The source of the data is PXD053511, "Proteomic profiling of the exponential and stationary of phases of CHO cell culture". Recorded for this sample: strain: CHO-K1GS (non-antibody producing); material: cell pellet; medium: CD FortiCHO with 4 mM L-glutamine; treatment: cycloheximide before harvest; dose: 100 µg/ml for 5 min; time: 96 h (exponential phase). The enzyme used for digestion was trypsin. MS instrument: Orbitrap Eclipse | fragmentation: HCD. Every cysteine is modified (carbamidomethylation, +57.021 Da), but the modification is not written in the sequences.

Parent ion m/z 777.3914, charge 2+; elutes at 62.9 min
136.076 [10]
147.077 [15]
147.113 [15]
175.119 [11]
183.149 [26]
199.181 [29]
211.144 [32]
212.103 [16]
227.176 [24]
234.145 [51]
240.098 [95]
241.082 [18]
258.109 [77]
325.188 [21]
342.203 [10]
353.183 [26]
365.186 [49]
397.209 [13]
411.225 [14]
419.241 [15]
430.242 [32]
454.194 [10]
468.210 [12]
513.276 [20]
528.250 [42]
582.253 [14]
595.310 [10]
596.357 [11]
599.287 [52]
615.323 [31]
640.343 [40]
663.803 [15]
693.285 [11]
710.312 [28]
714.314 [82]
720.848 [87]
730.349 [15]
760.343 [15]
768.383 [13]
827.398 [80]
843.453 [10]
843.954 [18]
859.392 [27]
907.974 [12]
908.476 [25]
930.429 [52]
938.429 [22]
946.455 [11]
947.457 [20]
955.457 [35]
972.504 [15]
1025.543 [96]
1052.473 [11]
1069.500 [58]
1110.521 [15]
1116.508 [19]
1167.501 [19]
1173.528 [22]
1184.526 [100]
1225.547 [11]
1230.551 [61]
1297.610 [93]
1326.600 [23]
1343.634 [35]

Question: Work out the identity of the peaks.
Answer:
175.119	y1
183.149	a2
211.144	b2
325.188	int(PLGG)
430.242	y4
615.323	y6
663.803	y13-NH3²⁺
720.848	y14²⁺
730.349	y7
768.383	p-H2O²⁺
859.392	y8
930.429	y9
1116.508	y10
1173.528	y11
1230.551	y12
1326.600	y13-NH3
1343.634	y13

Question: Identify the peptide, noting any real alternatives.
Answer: LPLGGWAEDGQPASR
Estimated confidence: very strong
Alternative assignments: none found
Probable second peptide in the scan: EQLDNQLDAYMSK, charge 2, m/z 777.86; its peaks: y1 147.113, y2 234.145, b2 258.109, y3 365.186, y4 528.250, y5 599.287, y6 714.314, y7 827.398, y8 955.457, y9 1069.500, y10 1184.526, y11 1297.610